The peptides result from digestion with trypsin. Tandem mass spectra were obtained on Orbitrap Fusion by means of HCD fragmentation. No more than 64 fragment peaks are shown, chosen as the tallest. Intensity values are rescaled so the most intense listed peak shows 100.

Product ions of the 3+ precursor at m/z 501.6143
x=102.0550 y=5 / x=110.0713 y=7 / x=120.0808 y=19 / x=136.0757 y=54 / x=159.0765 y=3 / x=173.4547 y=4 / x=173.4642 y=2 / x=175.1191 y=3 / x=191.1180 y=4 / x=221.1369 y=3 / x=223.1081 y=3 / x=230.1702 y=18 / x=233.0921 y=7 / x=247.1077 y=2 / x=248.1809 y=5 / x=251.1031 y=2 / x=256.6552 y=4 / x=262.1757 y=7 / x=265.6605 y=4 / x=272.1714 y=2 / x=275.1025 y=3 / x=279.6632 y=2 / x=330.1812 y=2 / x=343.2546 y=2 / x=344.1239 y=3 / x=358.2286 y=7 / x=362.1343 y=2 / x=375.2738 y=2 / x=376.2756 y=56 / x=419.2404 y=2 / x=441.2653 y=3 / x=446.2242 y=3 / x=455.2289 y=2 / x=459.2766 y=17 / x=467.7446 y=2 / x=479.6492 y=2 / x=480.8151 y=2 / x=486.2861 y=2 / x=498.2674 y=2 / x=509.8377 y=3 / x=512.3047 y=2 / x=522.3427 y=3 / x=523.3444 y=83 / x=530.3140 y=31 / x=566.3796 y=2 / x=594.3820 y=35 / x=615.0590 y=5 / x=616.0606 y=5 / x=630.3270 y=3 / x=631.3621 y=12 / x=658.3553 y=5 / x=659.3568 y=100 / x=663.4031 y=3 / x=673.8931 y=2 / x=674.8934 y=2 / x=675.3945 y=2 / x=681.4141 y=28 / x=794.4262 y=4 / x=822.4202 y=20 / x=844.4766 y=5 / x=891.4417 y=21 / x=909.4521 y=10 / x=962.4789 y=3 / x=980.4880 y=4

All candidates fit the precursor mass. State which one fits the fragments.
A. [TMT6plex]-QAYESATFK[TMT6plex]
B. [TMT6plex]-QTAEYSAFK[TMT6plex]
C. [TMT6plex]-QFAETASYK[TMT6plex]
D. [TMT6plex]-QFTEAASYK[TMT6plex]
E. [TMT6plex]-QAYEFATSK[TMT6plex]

(B)
b and y ions that find a matching peak: 5 for A, 13 for B, 2 for C, 2 for D and 2 for E.

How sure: 0.99
Fragment matches: y1 376.2756; y2 523.3444; y2^2 262.1757; y3 594.3820; y4 681.4141; y5 844.4766; b1 358.2286; b2 459.2766; b3 530.3140; b4 659.3568; b5 822.4202; b6 909.4521; b7 980.4880; y4-H2O 663.4031; b2-H2O 441.2653; b3-H2O 512.3047; b6-H2O 891.4417; b7-H2O 962.4789; a4 631.3621; a5 794.4262; internal SA 159.0765; internal YS-CO 223.1081; internal YS-H2O 233.0921; internal YS 251.1031; Imm-E 102.0550; Imm-F 120.0808; Imm-Y 136.0757; tag ion 230.1702